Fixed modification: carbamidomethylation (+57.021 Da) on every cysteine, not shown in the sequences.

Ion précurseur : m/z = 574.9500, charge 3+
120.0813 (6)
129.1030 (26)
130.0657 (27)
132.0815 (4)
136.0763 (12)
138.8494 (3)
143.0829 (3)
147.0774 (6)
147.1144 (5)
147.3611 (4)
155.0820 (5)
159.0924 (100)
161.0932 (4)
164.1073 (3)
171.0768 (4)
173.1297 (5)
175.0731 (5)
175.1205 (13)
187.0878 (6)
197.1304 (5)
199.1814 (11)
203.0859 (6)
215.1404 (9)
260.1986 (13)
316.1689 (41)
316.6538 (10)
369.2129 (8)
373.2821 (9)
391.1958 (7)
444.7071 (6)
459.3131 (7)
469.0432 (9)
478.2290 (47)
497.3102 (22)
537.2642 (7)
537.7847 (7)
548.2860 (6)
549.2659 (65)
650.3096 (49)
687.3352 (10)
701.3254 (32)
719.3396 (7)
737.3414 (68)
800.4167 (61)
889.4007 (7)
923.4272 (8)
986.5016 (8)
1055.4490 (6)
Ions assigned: y1 +R = 175.1205, y3 +SQ(+0.98) = 391.1958, y4 +S = 478.2290, y5 +A = 549.2659, y6 +T = 650.3096, y7 +S = 737.3414, y8 +W = 923.4272, b2 +SS = 175.0731, b7 = 687.3352, b8 +L = 800.4167, b9 +W = 986.5016, b10²⁺ +S = 537.2642, y6-H2O²⁺ = 316.6538, y7-H2O = 719.3396, a2 = 147.0774, internal PTGL = 369.2129, imm W = 159.0924
Sequence: SSEKPTGLWSTASSQ(+0.98)R
Confidence in the match: very high
PTMs: deamidation on Q15 | Calculated mass: 1721.8220 Da | Share of listed intensity explained: 61% | Cleavages seen: 9 of 15 | Stretches of unproven order: E3-G7, S14-Q15

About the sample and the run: The sample originates from Homo sapiens. Digestion protease: trypsin. Dissociation method: HCD.